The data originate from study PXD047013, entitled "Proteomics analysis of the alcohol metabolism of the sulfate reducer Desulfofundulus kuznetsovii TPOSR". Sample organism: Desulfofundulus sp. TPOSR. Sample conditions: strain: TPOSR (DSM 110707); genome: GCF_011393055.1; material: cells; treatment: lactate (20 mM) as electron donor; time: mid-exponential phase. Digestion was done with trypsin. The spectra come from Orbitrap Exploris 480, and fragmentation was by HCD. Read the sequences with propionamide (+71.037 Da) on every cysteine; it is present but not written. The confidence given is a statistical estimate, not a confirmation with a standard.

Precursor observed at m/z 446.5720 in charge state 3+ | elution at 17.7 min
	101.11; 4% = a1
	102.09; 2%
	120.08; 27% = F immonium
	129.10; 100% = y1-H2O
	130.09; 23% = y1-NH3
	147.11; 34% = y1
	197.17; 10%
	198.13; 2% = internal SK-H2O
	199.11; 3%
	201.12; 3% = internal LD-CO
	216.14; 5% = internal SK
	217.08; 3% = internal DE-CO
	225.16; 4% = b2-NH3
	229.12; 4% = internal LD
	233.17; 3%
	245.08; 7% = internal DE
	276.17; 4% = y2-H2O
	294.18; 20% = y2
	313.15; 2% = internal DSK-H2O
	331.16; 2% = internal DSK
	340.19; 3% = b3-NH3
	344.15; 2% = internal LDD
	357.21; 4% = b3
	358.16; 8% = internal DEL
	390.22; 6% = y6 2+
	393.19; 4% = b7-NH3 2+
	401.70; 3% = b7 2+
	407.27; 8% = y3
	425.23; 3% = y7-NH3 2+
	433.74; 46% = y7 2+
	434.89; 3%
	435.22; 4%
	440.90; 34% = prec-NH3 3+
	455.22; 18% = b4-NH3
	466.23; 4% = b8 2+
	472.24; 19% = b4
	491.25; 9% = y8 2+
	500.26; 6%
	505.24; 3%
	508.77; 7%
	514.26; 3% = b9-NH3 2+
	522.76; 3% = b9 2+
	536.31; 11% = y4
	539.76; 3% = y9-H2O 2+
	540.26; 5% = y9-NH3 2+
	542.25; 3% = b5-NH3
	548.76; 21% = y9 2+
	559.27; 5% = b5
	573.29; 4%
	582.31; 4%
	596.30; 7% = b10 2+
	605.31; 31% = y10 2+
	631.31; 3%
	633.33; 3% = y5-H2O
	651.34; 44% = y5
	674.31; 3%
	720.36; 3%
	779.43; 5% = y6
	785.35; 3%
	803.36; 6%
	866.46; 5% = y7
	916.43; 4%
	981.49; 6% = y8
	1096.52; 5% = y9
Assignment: KLDDSKDELFK, probability 99%
Formula: C59H96N14O21 | Matched intensity: 89% | Bond coverage: 10 of 10 | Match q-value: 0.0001 | Observed mass: 1336.694 Da | Order not shown by the fragments: none